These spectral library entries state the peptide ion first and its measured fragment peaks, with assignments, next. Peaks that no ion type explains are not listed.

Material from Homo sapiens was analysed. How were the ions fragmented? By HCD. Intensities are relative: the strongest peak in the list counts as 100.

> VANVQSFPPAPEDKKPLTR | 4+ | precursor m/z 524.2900
120.081|50 [imm F]
141.102|5 [int(PA-CO)]
143.118|5 [a2]
169.098|5 [int(PA)]
171.113|4 [b2]
175.119|8 [y1]
186.088|3 [int(AN)]
186.124|5 [y3-H2O^2+]
187.145|17 [int(LT-CO)]
195.113|3 [int(PP)]
214.120|3 [int(NV)]
215.139|5 [int(LT)]
227.103|4 [int(PE)]
266.151|7 [int(PPA)]
285.156|13 [b3]
342.132|6 [int(PED)]
356.231|6 [a4]
371.751|8 [y6^2+]
384.225|7 [b4]
450.259|25 [y12^3+]
486.305|32 [y4]
512.287|3 [b5]
542.313|51 [y9^2+]
577.830|16 [y10^2+]
581.305|9 [b6-H2O]
582.295|8 [b6-NH3]
598.322|4 [int(PEDKK)]
599.318|9 [b6]
607.274|12 [int(PPAPED)]
614.400|8 [y5]
626.359|45 [y11^2+]
665.881|4 [y12-H2O^2+]
666.376|4 [y12-NH3^2+]
674.884|100 [y12^2+]
729.359|5 [b7-NH3]
742.494|12 [y6]
857.522|7 [y7]
1083.620|12 [y9]
1154.653|4 [y10]
1251.708|5 [y11]
Posterior probability: 99%